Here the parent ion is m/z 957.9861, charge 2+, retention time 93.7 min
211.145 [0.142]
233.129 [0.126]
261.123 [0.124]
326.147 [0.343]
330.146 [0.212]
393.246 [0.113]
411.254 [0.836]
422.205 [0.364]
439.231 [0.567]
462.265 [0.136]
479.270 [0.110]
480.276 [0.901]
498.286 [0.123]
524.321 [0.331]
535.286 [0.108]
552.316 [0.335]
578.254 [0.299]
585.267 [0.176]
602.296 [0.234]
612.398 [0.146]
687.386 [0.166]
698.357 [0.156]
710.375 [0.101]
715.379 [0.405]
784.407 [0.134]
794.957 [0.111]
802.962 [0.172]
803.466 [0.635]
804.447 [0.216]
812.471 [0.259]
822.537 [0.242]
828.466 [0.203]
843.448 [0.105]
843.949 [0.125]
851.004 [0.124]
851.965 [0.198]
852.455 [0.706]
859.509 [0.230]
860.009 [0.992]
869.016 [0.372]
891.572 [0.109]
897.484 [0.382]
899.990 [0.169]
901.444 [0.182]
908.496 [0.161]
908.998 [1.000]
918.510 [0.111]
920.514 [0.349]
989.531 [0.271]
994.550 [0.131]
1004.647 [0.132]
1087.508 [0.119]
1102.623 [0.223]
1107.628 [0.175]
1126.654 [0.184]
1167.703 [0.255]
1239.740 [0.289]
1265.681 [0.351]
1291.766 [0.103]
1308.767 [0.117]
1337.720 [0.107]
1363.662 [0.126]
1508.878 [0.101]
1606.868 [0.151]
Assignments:
- 211.145: b_2
- 233.129: int PY-CO
- 261.123: int PY
- 326.147: int PGGN
- 393.246: y_3-H2O
- 411.254: y_3
- 422.205: b_5-NH3
- 439.231: b_5
- 480.276: y_4-H3PO4
- 524.321: a_6
- 535.286: b_6-NH3
- 552.316: b_6
- 578.254: y_4
- 602.296: int PGGNIY
- 612.398: y_5-H3PO4
- 687.386: a_7
- 698.357: b_7-NH3
- 710.375: y_5
- 715.379: b_7
- 822.537: y_7-H3PO4
- 828.466: b_8
- 852.455: y_15-H3PO4++
- 897.484: b_9-H3PO4
- 901.444: y_15++
- 908.998: precursor-H3PO4++
- 920.514: y_7
- 989.531: y_8-H3PO4
- 1087.508: y_8
- 1102.623: y_9-H3PO4
- 1107.628: b_11-H3PO4
- 1239.740: b_12-H3PO4
- 1265.681: y_10-H3PO4
- 1337.720: b_12
- 1363.662: y_10
Assignment: IPGGNIYIS(+79.97)PLK(+4.03)S(+79.97)PYK(+4.03)
Reliability: 99%
Mods: phosphorylation on S9, a SILAC label on K12, phosphorylation on S13 and a SILAC label on K16; Molecular formula: C83H125[2H]8N19O28P2; Intensity explained: 63%; Cleavages seen: 10 of 15; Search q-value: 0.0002; Protein's organism: Homo sapiens; Observed mass: 1913.958 Da

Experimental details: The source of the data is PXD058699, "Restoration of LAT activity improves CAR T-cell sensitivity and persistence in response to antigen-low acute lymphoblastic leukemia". The sample was sourced from Homo sapiens. Experimental condition: strain: Jurkat (CD22BBz CAR clone) co-incubated with NALM6; material: cells; time: 15 min co-incubation; extract: phosphopeptides (TiO2 and Fe-NTA enrichment); fraction: high pH fraction 11. Proteins were subjected to digestion with trypsin. Fragment spectra were generated by HCD and measured on Q Exactive HF-X.